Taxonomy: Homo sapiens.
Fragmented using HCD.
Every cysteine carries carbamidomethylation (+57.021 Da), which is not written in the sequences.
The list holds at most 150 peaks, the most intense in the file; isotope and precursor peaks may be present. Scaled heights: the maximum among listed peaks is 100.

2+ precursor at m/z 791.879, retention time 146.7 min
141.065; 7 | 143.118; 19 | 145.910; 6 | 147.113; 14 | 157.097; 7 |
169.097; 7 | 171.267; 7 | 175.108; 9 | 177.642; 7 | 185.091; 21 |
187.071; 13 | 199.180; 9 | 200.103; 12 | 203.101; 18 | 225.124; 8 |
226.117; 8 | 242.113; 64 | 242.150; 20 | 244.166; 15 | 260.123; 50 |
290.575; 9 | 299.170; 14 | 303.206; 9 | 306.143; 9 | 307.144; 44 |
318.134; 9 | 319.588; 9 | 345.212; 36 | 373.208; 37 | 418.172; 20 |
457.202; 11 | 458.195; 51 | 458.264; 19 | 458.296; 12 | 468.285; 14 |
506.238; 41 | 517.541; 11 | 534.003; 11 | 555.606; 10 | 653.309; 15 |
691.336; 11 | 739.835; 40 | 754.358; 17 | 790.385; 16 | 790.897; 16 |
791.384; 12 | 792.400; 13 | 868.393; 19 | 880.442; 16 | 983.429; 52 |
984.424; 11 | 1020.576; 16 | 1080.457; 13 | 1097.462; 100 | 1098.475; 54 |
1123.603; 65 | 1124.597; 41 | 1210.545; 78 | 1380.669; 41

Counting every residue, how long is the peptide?
14 residues long.

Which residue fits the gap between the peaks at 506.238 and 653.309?
Spacing 147.071 -> phenylalanine (F), residue mass 147.068.

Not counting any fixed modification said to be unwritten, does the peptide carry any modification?
No modifications to list.

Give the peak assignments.
y1: 147.11
a2: 175.11
b2-H2O: 185.09
int AQ: 200.10
b2: 203.10
b3-H2O: 242.11
b3: 260.12
y2: 307.14
a4: 345.21
b4: 373.21
y3-NH3: 418.17
int LNDN: 457.20
b5-H2O: 468.29
y4: 506.24
y5: 653.31
y6: 754.36
y7: 868.39
y8: 983.43
y8 isotope: 984.42
y9-NH3: 1080.46
y9: 1097.46
y9 isotope: 1098.48
y10: 1210.55
y12: 1380.67

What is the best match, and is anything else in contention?
TTGLLNDNTFAQCK (0.99)

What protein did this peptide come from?
D-3-phosphoglycerate dehydrogenase (PHGDH, O43175), residues 213 to 226.

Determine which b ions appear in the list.
b2, b3 and b4.

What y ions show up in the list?
y1, y2, y4, y5, y6, y7, y8, y9, y10 and y12.

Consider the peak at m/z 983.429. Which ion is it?
Identity of m/z 983.429: y8 - the last 8 residues (DNTFAQCK), charge 1+.